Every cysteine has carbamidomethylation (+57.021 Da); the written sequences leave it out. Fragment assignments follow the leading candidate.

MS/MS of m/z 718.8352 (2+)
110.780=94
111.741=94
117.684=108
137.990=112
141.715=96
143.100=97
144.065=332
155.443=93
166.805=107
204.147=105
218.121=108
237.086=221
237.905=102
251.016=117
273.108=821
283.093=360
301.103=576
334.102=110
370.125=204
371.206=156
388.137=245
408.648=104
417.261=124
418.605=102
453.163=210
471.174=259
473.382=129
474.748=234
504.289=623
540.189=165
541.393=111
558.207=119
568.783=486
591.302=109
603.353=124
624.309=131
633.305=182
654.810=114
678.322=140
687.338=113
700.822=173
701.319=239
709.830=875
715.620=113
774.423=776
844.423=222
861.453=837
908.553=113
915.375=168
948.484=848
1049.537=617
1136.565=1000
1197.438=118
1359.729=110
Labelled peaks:
1136.565,y11+
709.830,p-H2O++
948.484,y9+
861.453,y8+
273.108,a2+
774.423,y7+
504.289,y4+
1049.537,y10+
301.103,b2+
568.783,y11++
283.093,b2-H2O+
144.065,a1+
471.174,b4-H2O+
388.137,b3+
474.748,y9++
844.423,y8-NH3+
370.125,b3-H2O+
633.305,y12++
915.375,b9-H2O+
624.309,y12-H2O++
417.261,y3+
603.353,y5+
558.207,b5-H2O+
Candidate: [Acetyl]-EESTSSGNVSNRK (prob. 0.99)
Elemental formula: C55H93N19O26
Theoretical neutral mass: 1435.6539 Da
Precursor error: +1.3 ppm
Explained intensity: 72%
Bond coverage: 9 of 12
Protein: Transcription elongation factor A protein 1 (TCEA1, P23193)
Residues: 105-117

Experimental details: Origin (species): Homo sapiens. Proteins were proteolysed with trypsin. The method of fragmentation was HCD.